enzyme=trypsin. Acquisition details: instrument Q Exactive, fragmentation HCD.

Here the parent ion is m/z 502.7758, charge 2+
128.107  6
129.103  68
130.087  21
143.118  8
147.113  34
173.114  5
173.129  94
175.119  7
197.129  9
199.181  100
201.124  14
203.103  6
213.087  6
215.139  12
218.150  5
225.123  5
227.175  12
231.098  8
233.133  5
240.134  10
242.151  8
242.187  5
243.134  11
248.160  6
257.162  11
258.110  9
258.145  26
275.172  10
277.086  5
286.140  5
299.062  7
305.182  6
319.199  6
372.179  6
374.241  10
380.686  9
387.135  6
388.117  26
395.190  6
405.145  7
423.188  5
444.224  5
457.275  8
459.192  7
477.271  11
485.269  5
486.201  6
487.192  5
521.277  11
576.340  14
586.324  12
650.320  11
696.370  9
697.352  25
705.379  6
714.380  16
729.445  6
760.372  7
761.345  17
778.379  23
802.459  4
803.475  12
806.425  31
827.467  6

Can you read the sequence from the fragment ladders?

Precursor m/z = 502.7758, charge = 2+, neutral mass = 1003.537 Da.

y series, C-terminal residue first, counted from water plus a proton (19.018):
y1 147.113: +128.095 = K
y2 275.172: +128.059 = Q
y3 374.241: +99.069 = V
y4 521.277: +147.036 = M(+15.99)
y5 650.320: +129.043 = E
y6 778.379: +128.059 = Q
What is left from the last y ion to MH+: 226.17 = possibly L/I + L/I

From these steps alone: <226.17>QEM[Oxidation]VQK.

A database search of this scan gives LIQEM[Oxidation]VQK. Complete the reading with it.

Gap 226.17 -> LI (226.168)
Whole peptide: calculated 1003.537 Da, measured 1003.537.

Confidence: 99%
Marked peaks: y1 at 147.113, y2 at 275.172, y3 at 374.241, y4 at 521.277, y5 at 650.320, y6 at 778.379, b2 at 227.175, y1-18 at 129.103, y1-17 at 130.087, y2-18 at 257.162, y2-17 at 258.145, y4-64 at 457.275, y5-64 at 586.324, y6-64 at 714.380, y6-18 at 760.372, y6-17 at 761.345, y6-18^2+ at 380.686, y7-64 at 827.467, a2 at 199.181, int. QEM[Oxidation]-18 at 387.135, int. QEM[Oxidation] at 405.145